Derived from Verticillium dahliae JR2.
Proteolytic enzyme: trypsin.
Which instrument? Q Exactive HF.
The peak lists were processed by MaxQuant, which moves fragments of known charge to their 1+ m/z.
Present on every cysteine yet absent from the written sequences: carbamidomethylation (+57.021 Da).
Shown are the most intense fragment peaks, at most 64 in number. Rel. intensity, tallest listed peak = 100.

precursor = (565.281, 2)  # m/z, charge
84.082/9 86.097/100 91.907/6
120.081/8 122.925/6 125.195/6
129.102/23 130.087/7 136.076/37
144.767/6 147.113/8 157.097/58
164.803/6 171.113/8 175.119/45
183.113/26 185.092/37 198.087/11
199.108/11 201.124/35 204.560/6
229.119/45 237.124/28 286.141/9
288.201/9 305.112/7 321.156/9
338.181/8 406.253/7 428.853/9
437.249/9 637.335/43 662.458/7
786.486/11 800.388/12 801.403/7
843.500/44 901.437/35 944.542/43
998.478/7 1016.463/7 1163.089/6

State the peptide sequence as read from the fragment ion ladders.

The precursor at m/z 565.281 with charge 2+ has a neutral mass of 1128.547 Da.

y fragments, read from the C-terminus, starting with one water and one proton (19.018):
y1 175.119: +156.101 = R
y2 338.181: +163.062 = Y
y3 437.249: +99.068 = V
y5 637.335: +200.086 = perhaps A + E (order unknown)
y6 800.388: +163.053 = Y
y7 901.437: +101.049 = T
y8 1016.463: +115.026 = D
The last y ion falls 113.09 short of MH+, which corresponds to L/I

The steps fix LDTY(200.086 Da)VYR, where a mass stands for residues that they leave open. Mass does not tell L from I, so L stands for either.

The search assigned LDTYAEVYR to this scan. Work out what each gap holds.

AE weighs 200.080, for the gap of 200.086.
The whole peptide comes to 1128.545 Da, against 1128.547 measured.

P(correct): 99%
Matched peaks:
* 86.097 = imm L/I
* 136.076 = imm Y
* 175.119 = y1
* 201.124 = a2
* 229.119 = b2
* 321.156 = y2-NH3
* 338.181 = y2
* 437.249 = y3
* 637.335 = y5
* 800.388 = y6
* 901.437 = y7
* 1016.463 = y8